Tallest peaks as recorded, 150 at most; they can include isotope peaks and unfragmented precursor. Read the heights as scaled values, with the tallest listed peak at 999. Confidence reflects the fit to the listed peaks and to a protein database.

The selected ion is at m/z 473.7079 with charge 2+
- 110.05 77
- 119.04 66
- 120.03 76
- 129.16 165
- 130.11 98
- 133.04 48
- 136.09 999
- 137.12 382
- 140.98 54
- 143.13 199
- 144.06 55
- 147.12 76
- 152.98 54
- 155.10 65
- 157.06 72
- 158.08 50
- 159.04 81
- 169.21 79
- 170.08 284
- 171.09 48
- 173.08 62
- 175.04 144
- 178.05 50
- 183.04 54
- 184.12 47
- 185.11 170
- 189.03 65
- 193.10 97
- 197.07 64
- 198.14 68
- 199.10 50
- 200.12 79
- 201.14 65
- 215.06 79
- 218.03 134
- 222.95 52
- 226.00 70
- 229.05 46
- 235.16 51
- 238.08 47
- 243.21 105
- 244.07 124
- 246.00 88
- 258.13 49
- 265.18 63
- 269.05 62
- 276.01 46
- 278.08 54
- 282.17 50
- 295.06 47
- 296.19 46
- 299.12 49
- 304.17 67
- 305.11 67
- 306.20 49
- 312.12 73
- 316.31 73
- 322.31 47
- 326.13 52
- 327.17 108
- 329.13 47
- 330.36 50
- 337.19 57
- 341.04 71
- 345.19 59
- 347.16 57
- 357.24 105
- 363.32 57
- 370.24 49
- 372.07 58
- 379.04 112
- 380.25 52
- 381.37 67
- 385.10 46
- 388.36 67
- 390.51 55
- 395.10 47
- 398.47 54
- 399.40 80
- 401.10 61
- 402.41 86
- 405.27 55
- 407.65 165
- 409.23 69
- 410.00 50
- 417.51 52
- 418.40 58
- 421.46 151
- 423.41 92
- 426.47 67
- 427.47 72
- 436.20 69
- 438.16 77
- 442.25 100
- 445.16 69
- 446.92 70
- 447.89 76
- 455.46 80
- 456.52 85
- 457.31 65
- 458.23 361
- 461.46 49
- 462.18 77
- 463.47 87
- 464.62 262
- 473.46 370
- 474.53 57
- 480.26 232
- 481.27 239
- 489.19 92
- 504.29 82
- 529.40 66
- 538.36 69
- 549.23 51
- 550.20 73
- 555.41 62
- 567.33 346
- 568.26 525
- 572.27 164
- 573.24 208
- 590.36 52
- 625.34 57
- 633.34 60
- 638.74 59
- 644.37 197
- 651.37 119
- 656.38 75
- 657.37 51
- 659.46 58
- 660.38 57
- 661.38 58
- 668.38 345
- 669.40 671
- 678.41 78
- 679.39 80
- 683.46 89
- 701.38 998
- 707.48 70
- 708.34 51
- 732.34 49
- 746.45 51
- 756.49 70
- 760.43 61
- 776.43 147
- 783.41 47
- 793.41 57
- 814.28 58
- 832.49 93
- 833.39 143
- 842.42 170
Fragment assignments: 185.11 y1, 218.03 a2, 229.05 b2-NH3, 246.00 b2, 327.17 y2-H2O, 345.19 y2, 458.23 y3, 464.62 precursor-H2O++, 489.19 b5, 573.24 y4, 644.37 y5, 701.38 y6, 832.49 y7
Ranked matches:
#1 NMGADLC[Carbamidomethyl]R[Label:13C(6)15N(4)] | 0.99
Chemical formula: C29[13C]6H61N9[15N]4O13S2
Matched intensity: 17%
Bond coverage: 7 of 7
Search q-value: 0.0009
From protein: Procollagen-lysine,2-oxoglutarate 5-dioxygenase 1 (PLOD1, Q02809)
Taxon: Homo sapiens
Order taken from the database: none

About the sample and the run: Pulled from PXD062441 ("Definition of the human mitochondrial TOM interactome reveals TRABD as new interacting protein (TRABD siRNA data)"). Sample: Homo sapiens. Experimental condition: strain: HEK293 Flp-In T-REx; material: whole cell lysate; medium: SILAC DMEM high glucose with 10% dialyzed FBS; time: 72 h after siRNA transfection; silac mix: TRABD siRNA versus non-targeting siRNA. Proteolytic enzyme: trypsin. Data were collected with HCD fragmentation on Orbitrap Ascend. Fragment m/z values are accurate only to about 0.5.